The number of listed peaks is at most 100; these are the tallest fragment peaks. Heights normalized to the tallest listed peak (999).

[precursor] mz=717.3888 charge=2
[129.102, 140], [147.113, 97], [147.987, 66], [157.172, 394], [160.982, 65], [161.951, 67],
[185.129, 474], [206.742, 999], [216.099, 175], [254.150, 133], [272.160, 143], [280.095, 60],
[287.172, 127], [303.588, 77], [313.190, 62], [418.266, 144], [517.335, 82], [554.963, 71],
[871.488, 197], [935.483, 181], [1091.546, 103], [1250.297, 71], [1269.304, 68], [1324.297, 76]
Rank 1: LASAGVGDM[Oxidation]VVATVK - 90%
Mods: oxidation on M9
Elemental formula: C61H108N16O21S
Calculated monoisotopic mass: 1432.7596 Da
Intensity explained: 43%
Protein: Large ribosomal subunit protein uL14 (rpl14, Q8U009)
Protein positions: 53-67
Species: Pyrococcus furiosus
Measured neutral mass: 1432.763 Da
Order taken from the database: L1-A2, A4-V6, G7-V10, A12-V14
Ions assigned: 147.113 y1, 418.266 y4, 517.335 y5, 935.483 y9, 185.129 b2, 272.160 b3, 129.102 y1-H2O, 871.488 y9-CH4SO, 254.150 b3-H2O, 216.099 int. SAG

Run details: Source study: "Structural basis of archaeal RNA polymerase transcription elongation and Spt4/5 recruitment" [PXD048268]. Derived from Pyrococcus furiosus. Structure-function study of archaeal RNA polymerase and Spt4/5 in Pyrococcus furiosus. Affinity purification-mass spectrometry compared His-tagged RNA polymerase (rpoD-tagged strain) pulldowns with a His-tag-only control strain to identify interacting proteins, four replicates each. Sample conditions: strain: HisOnly; material: His-tag affinity eluate from cell lysate; genotype: plasmid expressing 6xHis-tag only; treatment: pulldown bait: His-tag only (control); time: 12 hours growth; medium: half-strength SME with yeast extract, peptone, pyruvate; setting: 95 °C, anaerobic. Enzyme: trypsin. Run on Q Exactive HF.